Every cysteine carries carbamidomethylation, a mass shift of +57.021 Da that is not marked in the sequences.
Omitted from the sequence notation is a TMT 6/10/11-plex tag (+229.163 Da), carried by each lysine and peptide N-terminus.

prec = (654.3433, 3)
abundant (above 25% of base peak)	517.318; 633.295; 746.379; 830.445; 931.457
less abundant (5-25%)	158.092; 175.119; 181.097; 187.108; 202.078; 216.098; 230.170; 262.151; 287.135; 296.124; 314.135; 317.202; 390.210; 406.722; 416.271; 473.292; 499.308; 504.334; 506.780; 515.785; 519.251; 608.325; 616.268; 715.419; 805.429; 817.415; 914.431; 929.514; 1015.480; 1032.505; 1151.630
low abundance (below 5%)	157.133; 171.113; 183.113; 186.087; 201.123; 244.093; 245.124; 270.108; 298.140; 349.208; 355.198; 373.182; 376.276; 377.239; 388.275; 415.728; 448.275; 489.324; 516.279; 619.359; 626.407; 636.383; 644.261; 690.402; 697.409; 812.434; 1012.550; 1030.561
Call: SVTPTDVTNAINEQSR
Reliability: secure, 99%
PTMs: only the fixed ones
Chemical formula: C78[13C]4H138N23[15N]O31
Calculated mass: 1960.0064 Da
Precursor error: +0.8 ppm
Share of listed intensity explained: 81%
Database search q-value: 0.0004
Neutral mass: 1960.008 Da
Specificity: one end was not made by the enzyme
Fragment annotation:
y1-NH3	158.092
y1	175.119
int(VT-H2O)	183.113
int(NA)	186.087
int(VT)	201.123
int(TN)	216.098
cleaved tag	230.170
int(NE)	244.093
y2-NH3	245.124
y2	262.151
int(TNA)	287.135
int(PTD-H2O)	296.124
int(PTD)	314.135
b1	317.202
y3-NH3	373.182
a2	388.275
y3	390.210
b2	416.271
a3	489.324
b3-H2O	499.308
b3	517.318
y4	519.251
y5-NH3	616.268
y5	633.295
b5-H2O	697.409
b5	715.419
y6	746.379
b6-H2O	812.434
y7	817.415
b6	830.445
y8-NH3	914.431
b7	929.514
y8	931.457
b8-H2O	1012.550
y9-NH3	1015.480
b8	1030.561
y9	1032.505

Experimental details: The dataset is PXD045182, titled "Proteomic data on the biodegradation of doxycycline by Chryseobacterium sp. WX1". The sample derives from Chryseobacterium sp. P567. Recorded for this sample: strain: WX1; material: cells; time: 24 h; medium: doxycycline degradation medium. Enzyme: trypsin. Setup: Orbitrap Exploris 480, HCD.